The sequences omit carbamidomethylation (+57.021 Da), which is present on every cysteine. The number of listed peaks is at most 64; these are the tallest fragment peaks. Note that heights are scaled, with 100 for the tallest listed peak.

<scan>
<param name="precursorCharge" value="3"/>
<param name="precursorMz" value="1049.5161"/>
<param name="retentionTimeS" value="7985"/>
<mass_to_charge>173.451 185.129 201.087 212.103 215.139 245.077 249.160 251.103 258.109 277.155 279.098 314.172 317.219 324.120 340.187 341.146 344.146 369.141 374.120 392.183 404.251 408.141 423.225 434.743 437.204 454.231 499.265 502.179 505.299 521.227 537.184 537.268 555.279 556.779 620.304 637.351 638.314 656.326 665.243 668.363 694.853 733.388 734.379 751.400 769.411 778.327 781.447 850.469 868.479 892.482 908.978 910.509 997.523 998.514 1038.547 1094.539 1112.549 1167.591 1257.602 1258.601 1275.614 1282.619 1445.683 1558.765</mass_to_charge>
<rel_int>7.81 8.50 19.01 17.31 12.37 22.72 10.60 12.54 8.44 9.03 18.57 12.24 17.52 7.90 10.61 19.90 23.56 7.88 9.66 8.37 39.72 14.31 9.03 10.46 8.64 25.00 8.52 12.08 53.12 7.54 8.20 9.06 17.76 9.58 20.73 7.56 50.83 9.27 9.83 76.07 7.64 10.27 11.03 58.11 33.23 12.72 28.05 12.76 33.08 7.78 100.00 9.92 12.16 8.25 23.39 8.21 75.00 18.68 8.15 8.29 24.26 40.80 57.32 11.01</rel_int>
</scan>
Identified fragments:
ion	m/z
internal LA	185.129
internal AE	201.087
b2	212.103
internal LT	215.139
internal ED	245.077
internal YL-CO	249.160
internal DY-CO	251.103
internal EQ	258.109
internal YL	277.155
internal DY	279.098
internal LAE	314.172
y3	317.219
b3-NH3	324.120
internal PEL	340.187
b3	341.146
internal VED	344.146
internal DEE	374.120
internal DYL	392.183
y4	404.251
internal EDY	408.141
b4-NH3	437.204
b4	454.231
internal DEEQ	502.179
y5	505.299
internal EDYL	521.227
internal YDEE	537.184
b5-H2O	537.268
b5	555.279
b6-H2O	638.314
b6	656.326
y6	668.363
b7-H2O	751.400
b7	769.411
y7	781.447
b8-H2O	850.469
b8	868.479
y8-NH3	892.482
b9	997.523
y9	1038.547
b10-H2O	1094.539
b10	1112.549
y10	1167.591
b11-H2O	1257.602
b11-H2O iso1	1258.601
b11	1275.614
y11	1282.619
y12	1445.683
y13	1558.765
Putative peptide: NPELTTIVEDYLAEIYDEEQIYTSGLK 0.98
Formula: C141H216N30O51; Calculated mass: 3145.5231 Da; Error: +1.1 ppm; Bond coverage: 20 of 26; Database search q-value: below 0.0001; From protein: Penicillin-binding protein, 1A family (HMPREF0397_2079, D5RFU4); Taxon: Fusobacterium nucleatum; Precursor neutral mass: 3145.526 Da; Stretches of unproven order: N1-P2, L12-E14, E19-Q20, G25-K27

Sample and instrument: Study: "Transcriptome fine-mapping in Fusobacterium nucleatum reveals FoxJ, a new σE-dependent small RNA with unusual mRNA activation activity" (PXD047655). Organism(s): Fusobacterium nucleatum subsp. nucleatum ATCC 23726. The sample: strain: ATCC 23726; material: cells; genome: NZ_CP028109.1. The protein sample was treated with trypsin for digestion. Spectra were acquired by HCD fragmentation; the instrument was Orbitrap Fusion.